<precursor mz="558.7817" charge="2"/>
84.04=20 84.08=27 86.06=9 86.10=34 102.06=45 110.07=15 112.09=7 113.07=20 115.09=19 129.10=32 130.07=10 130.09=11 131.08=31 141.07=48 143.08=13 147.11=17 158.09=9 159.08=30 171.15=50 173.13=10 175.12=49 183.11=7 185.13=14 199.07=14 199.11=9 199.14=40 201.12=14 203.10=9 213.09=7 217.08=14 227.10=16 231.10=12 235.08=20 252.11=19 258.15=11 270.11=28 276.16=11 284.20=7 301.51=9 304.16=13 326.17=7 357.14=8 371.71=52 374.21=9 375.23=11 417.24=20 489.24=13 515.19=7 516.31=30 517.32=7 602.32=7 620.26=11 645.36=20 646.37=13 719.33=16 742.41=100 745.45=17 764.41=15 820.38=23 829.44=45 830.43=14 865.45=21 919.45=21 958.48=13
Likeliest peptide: GTESPEVIER
Confidence in the match: 0.99
Competing matches: none found
Elemental formula: C46H77N13O19; Precursor mass error: +2.7 ppm; Matched intensity: 54%; Backbone bonds with an ion: 8 of 9; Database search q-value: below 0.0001; Residues the ladder does not order: G1-T2
Peak identities: 84.04 [immonium E-H2O] | 86.10 [immonium L/I] | 102.06 [immonium E] | 112.09 [immonium R-NH3] | 131.08 [a2] | 141.07 [b2-H2O] | 158.09 [y1-NH3] | 159.08 [b2] | 175.12 [y1] | 199.07 [internal-ES-H2O] | 199.11 [internal-PE-CO] | 203.10 [internal-TE-CO] | 213.09 [internal-TE-H2O] | 217.08 [internal-ES] | 227.10 [internal-PE] | 231.10 [internal-TE] | 270.11 [b3-H2O] | 304.16 [y2] | 326.17 [internal-PEV] | 357.14 [b4-H2O] | 371.71 [y6++] | 417.24 [y3] | 516.31 [y4] | 645.36 [y5] | 742.41 [y6] | 829.44 [y7] | 958.48 [y8]

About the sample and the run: The sample comes from Streptomyces peucetius subsp. caesius. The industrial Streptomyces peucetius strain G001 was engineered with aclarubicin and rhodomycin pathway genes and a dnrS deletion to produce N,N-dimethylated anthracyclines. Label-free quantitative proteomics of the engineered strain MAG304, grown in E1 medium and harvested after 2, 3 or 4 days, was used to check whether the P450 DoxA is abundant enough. Digested with trypsin. The instrument in this experiment was Q Exactive HF; ions were fragmented by HCD.